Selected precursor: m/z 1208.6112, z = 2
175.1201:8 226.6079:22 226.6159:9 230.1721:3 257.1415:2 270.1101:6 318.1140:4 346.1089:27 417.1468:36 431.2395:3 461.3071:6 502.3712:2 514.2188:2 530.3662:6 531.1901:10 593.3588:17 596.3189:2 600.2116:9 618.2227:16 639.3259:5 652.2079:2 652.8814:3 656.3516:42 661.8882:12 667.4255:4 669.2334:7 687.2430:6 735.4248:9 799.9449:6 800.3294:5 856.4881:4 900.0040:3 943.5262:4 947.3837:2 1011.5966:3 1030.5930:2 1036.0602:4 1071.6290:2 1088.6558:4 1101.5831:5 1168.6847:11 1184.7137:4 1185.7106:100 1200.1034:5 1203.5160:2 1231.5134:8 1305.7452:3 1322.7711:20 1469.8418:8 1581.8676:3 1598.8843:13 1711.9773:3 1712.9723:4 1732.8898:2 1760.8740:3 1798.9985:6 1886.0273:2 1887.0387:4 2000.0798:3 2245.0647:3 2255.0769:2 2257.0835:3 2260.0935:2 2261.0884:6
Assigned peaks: 175.12 y1, 318.11 a3, 346.11 b3, 417.15 b4, 431.24 y3, 502.37 internal PK[+304.2071]-CO, 530.37 internal PK[+304.2071], 531.19 b5, 600.21 b6-H2O, 618.22 b6, 639.33 y5-NH3, 656.35 y5, 667.43 internal HPK[+304.2071], 687.24 b7-H2O, 735.42 y9(2+), 799.94 y10(2+), 800.33 b8-H2O, 856.49 y11(2+), 900.00 y12(2+), 943.53 y13(2+), 947.38 b9, 1011.60 internal PK[+304.2071]PQQQ, 1036.06 y15(2+), 1071.63 y6-NH3, 1088.66 y6, 1101.58 y16(2+), 1168.68 y7-NH3, 1185.71 y7, 1200.10 prec-NH3(2+), 1203.52 a11, 1231.51 b11, 1305.75 y8-NH3, 1322.77 y8, 1469.84 y9, 1581.87 y10-NH3, 1598.88 y10, 1711.98 y11, 1712.97 y11 13C, 1760.87 b13, 1799.00 y12, 1886.03 y13, 1887.04 y13 13C, 2000.08 y14
Interpretation: [+42.0106]-GDMANSSIEFHPK[+304.2071]PQQQR
Conf.: 0.99
Modifications: acetylation on the N-terminus and a TMTpro tag on K13
Theoretical neutral mass: 2415.1926 Da
Mass error: +6.3 ppm
Matched intensity: 78%
Bonds covered: 14 of 17
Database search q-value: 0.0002
Taxon: Mus musculus
Observed mass: 2415.208 Da
Order not fixed by the main ion series: G1-D2, P14-Q15

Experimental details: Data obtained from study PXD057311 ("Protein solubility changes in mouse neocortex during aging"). Sample source (organism): Mus musculus. The study examines how protein solubility changes in mouse neocortex during aging, profiling the insoluble proteome (insolubilome) as a readout of proteostasis. Neocortex tissue fractions from mice of different ages were labelled with 18-plex TMT, pooled and fractionated, so every run contains all conditions. Neocortex tissue fractions run on short gels, in-gel trypsin digestion, TMT 18-plex labelling, pooling, basic pH reverse phase fractionation, nano C18 LC-MS/MS (90 min gradient) in data-dependent HCD mode on an Orbitrap. Recorded for this sample: run type: fraction series; material: neocortex; fraction: basic pH fraction 54. Enzymatic digestion was performed using trypsin. Fragment spectra were generated by HCD and measured on Orbitrap Exploris 480.